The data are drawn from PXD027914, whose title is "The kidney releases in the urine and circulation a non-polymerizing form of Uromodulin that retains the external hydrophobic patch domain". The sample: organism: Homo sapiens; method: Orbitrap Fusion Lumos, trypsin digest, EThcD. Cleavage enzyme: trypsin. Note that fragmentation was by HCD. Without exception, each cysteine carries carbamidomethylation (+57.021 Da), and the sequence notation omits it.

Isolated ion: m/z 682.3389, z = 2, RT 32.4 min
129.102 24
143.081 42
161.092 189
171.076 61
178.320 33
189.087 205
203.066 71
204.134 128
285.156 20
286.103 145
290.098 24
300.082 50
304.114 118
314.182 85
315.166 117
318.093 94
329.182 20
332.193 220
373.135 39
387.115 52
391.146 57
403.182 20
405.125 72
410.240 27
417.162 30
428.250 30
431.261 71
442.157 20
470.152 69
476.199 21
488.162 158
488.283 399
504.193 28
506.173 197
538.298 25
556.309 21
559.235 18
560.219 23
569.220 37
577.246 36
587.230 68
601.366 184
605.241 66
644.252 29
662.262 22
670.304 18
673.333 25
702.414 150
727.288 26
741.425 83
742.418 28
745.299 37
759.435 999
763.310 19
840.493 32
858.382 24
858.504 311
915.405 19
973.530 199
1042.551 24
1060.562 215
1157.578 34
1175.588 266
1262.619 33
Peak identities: y2 +GK 204.13, y3 +Q 332.19, y4 +V 431.26, y5 +G 488.28, y6 +I 601.37, y7 +T 702.41, y8 +G 759.44, y9 +V 858.50, y10 +D 973.53, y11 +S 1060.56, y12 +D 1175.59, y13 +S 1262.62, b2 +TS 189.09, b3 +D 304.11, b4 +S 391.15, b5 +D 506.17, b6 +V 605.24, b7 +G 662.26, b8 +T 763.31, y1-H2O 129.10, y3-H2O 314.18, y3-NH3 315.17, y8-H2O 741.43, y9-H2O 840.49, y11-H2O 1042.55, y12-H2O 1157.58, b2-H2O 171.08, b3-H2O 286.10, b4-H2O 373.14, b5-H2O 488.16, b6-H2O 587.23, b7-H2O 644.25, b8-H2O 745.30, b9-H2O 858.38, b10-H2O 915.41, a2 161.09, a6 577.25, precursor-H2O++ 673.33, int SD 203.07, int GVQ 285.16, int SDS 290.10, int DSD-H2O 300.08, int DSD 318.09, int GTIG 329.18, int SDSD 405.13, int DSDV 417.16
Top candidate: TSDSDVGTIGVQGK
P(correct): 0.99
Mods: none
Calculated monoisotopic mass: 1362.6627 Da
Intensity explained: 91%
Bond coverage: 12 of 13
Termini: one end was not made by the enzyme